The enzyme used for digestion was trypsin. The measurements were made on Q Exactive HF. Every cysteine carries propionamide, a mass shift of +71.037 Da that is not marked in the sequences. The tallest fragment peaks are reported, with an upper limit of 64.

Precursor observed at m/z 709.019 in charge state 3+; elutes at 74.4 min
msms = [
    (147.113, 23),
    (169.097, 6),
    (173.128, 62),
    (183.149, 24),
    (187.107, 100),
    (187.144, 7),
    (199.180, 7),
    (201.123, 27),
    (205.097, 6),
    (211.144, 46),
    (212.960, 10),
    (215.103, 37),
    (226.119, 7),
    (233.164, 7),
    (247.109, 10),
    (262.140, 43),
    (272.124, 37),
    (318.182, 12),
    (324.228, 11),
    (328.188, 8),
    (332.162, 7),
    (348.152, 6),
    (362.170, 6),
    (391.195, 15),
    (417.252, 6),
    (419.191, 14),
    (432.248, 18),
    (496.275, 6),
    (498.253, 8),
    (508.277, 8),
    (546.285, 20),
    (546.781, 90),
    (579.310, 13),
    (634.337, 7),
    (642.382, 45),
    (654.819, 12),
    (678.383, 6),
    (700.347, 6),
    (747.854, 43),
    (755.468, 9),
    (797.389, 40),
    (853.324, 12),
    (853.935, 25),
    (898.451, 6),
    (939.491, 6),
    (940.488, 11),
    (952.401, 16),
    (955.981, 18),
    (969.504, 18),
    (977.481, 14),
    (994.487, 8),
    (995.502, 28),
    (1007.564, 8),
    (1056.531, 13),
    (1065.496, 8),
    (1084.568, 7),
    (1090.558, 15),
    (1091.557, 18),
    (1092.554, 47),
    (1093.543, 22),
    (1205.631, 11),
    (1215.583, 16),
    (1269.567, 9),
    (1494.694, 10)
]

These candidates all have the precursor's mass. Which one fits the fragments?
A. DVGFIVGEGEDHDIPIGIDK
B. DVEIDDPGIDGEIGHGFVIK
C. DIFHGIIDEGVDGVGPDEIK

It is A, DVGFIVGEGEDHDIPIGIDK. Match counts for b and y ions: 15 for A, 3 for B and 1 for C.

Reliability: 0.99
Interpreted peaks:
* 147.113 = y1
* 187.107 = a2
* 215.103 = b2
* 262.140 = y2
* 272.124 = b3
* 318.182 = int(GFI)
* 324.228 = int(IPI)
* 391.195 = a4
* 417.252 = int(VGFI)
* 419.191 = b4
* 432.248 = y4
* 496.275 = int(PIGID)
* 642.382 = y6
* 654.819 = y12^2
* 747.854 = y14^2
* 755.468 = y7
* 797.389 = y15^2
* 853.935 = y16^2
* 955.981 = y18^2
* 1007.564 = y9
* 1494.694 = y14
Probably mixed in: TVM[Oxidation]ENFVAFVDK (2+), giving b2 201.123, y4 508.277, y5 579.310, y6 678.383, y8 939.491